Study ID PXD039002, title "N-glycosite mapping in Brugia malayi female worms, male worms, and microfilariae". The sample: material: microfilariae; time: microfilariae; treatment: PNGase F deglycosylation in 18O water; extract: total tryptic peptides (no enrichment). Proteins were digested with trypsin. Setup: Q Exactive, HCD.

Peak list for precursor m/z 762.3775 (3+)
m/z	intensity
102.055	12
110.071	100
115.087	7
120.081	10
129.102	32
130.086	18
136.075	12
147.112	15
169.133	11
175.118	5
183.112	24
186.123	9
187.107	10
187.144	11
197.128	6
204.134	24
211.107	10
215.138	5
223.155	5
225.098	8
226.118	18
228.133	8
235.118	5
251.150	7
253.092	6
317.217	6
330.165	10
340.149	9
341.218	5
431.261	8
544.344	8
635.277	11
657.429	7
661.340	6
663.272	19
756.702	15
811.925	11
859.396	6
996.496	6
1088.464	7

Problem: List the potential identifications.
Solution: [Gln->pyro-Glu]-QVEADHPVNDSTNTHLINIGK (almost certain, 99%)

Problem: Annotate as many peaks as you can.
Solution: 102.055 imm(E), 110.071 imm(H), 129.102 y1-H2O, 130.086 y1-NH3, 147.112 y1, 169.133 internal-PV-CO, 183.112 a2, 186.123 y2-H2O, 187.107 y2-NH3, 197.128 internal-PV, 204.134 y2, 211.107 b2, 223.155 internal-HL-CO, 225.098 internal-DH-CO, 228.133 internal-IN, 235.118 internal-HP, 251.150 internal-HL, 253.092 internal-DH, 317.217 y3, 340.149 b3, 341.218 internal-LIN, 431.261 y4, 544.344 y5, 635.277 a6, 657.429 y6, 663.272 b6, 756.702 precursor-NH3³⁺, 811.925 y15²⁺, 859.396 b8, 1088.464 b10